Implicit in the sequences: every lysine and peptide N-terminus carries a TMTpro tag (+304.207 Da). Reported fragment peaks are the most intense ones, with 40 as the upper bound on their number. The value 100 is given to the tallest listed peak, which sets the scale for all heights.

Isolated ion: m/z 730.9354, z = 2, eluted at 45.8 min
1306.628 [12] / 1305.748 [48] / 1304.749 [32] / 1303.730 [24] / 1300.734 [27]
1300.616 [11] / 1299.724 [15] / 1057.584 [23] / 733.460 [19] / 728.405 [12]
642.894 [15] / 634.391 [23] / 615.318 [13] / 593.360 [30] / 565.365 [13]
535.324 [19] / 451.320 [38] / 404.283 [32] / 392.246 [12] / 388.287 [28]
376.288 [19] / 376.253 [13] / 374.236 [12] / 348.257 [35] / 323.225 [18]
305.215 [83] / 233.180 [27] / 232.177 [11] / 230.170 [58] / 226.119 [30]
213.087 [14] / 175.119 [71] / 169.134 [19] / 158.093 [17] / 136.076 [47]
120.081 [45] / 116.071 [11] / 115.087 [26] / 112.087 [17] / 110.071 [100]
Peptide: VMVVLGPQTGR
How sure: firm
Chemical formula: C58[13C]7H114N16[15N]2O17S | Theoretical neutral mass: 1459.8506 Da | Intensity explained: 31% | Protein match: G-patch domain and KOW motifs-containing protein (GPKOW, Q92917) | Position in protein: 422-432 | Order taken from the database: G6-G10
Peak annotations: {"immonium R-NH3": 112.087, "y1-NH3": 158.093, "y1": 175.119, "intact tag": 305.215, "a1": 376.288, "b1": 404.283, "b2": 535.324, "y6": 615.318, "b3": 634.391, "y7": 728.405, "b4": 733.460, "y10": 1057.584}

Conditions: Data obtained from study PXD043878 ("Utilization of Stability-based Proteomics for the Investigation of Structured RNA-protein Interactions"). Taxonomy: Homo sapiens. The sample: strain: LNCaP; material: nuclear lysate. enzyme=trypsin. Fragmentation was carried out by HCD, with Orbitrap Exploris 480 as the instrument.